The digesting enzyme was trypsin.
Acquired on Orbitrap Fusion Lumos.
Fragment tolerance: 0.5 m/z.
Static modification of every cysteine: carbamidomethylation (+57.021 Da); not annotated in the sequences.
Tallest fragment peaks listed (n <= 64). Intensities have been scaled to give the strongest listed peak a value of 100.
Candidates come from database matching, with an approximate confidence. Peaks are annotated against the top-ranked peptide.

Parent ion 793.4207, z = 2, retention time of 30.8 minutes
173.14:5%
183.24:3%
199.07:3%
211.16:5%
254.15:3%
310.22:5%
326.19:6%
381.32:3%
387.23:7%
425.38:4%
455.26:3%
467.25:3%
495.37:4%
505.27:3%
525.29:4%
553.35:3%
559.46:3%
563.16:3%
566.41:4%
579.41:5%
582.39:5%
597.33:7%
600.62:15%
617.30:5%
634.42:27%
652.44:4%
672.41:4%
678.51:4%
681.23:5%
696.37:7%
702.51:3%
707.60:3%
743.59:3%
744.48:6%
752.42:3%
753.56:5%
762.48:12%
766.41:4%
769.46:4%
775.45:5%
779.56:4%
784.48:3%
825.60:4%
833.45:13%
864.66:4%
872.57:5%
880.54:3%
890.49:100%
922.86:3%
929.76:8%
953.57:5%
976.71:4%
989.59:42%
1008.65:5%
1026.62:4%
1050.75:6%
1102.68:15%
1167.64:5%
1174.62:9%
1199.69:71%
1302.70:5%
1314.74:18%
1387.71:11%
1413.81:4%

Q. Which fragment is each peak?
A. 634.42 y5, 762.48 y6 +Q, 833.45 y7 +A, 890.49 y8 +G, 989.59 y9 +V, 495.37 y9^2+, 1102.68 y10 +L, 1199.69 y11 +P, 600.62 y11^2+, 1314.74 y12 +D, 1413.81 y13 +V, 707.60 y13^2+, 173.14 b2 +AT, 387.23 b4 +VD, 597.33 b6 +PL, 696.37 b7 +V, 753.56 b8 +G, 617.30 y5-17, 744.48 y6-18, 254.15 b3-18, 579.41 b6-18, 678.51 b7-18, 784.48 p-18^2+

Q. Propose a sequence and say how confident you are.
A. ATVDPLVGAQPYQAR
Conf.: 99%
Not ruled out: none found

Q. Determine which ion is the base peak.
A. The ion observed at m/z 890.49 is y8. It represents the last 8 residues (GAQPYQAR), charge 1+.

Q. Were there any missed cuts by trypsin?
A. No.

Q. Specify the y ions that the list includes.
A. y5, y6, y7, y8, y9, y10, y11, y12 and y13.

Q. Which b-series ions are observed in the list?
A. b2, b4, b6, b7 and b8.